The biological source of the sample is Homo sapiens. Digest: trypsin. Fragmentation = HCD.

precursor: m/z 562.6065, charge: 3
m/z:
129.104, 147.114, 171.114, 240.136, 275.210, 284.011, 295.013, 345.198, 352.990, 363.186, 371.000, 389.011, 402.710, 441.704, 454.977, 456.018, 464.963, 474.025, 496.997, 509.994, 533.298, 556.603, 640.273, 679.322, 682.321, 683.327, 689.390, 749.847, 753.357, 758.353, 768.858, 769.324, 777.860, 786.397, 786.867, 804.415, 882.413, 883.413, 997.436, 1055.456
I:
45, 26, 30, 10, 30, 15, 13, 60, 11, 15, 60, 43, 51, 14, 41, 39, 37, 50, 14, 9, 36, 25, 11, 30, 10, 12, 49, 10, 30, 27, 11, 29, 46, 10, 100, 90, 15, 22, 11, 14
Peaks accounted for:
y1 +K	147.11
y2 +K	275.21
y4 +EE	533.30
y6 +GV	689.39
y6 2+	345.20
y7 +N[Deamidated]	804.42
y7 2+	402.71
y12 2+	679.32
y14 2+ +SA	758.35
y15 2+ +G	786.87
b2 +LG	171.11
b7	682.32
b8 +A	753.36
b9 2+ +E	441.70
b10 +N[Deamidated]	997.44
y1-H2O	129.10
y14-NH3 2+	749.85
y15-H2O 2+	777.86
b3-H2O	240.14
precursor-H2O 3+	556.60
Assignment: LGSAHSEAEN[Deamidated]GVEEKK
Confidence in the match: 99%
Mods: deamidation on N10
Chemical formula: C69H112N20O29
Explained intensity: 61%
Bonds covered: 10 of 15
Source protein: GRAM domain-containing protein 2B (GRAMD2B, Q96HH9)
Organism: Homo sapiens
Precursor neutral mass: 1684.798 Da
Order taken from the database: S3-A4, H5-E7, G11-V12